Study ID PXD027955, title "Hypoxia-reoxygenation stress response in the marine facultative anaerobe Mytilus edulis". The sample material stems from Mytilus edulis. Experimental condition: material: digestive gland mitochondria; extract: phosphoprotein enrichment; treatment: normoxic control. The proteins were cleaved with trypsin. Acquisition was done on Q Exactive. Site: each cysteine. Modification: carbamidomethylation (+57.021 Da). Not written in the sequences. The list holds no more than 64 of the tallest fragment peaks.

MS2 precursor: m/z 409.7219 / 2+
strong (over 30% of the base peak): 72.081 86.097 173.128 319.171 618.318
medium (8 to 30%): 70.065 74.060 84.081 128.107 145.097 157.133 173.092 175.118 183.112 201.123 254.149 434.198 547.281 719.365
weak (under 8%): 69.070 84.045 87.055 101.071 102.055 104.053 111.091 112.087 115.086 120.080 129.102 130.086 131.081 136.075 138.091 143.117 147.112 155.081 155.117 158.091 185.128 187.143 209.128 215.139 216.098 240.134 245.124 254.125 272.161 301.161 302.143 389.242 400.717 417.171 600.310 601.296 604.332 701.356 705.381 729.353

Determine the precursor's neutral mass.
The expression (m/z − 1.00728) × 2 evaluates to 817.429 Da.

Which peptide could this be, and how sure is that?
1. VTALDGSR (0.99)

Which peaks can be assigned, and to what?
- 72.081: immonium V
- 618.318: y6
- 319.171: y3
- 86.097: immonium L/I
- 173.128: a2
- 547.281: y5
- 719.365: y7
- 183.112: b2-H2O
- 434.198: y4
- 201.123: b2
- 175.118: y1
- 254.149: b3-H2O
- 145.097: internal TA-CO
- 74.060: immonium T
- 157.133: internal AL-CO
- 173.092: internal TA
- 158.091: y1-NH3
- 417.171: y4-NH3
- 185.128: internal AL
- 302.143: y3-NH3
- 112.087: immonium R-NH3
- 601.296: y6-NH3
- 701.356: y7-H2O
- 155.081: internal TA-H2O
- 272.161: b3
- 301.161: y3-H2O
- 245.124: y2-NH3
- 400.717: precursor-H2O++
- 600.310: y6-H2O

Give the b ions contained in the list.
b2 and b3.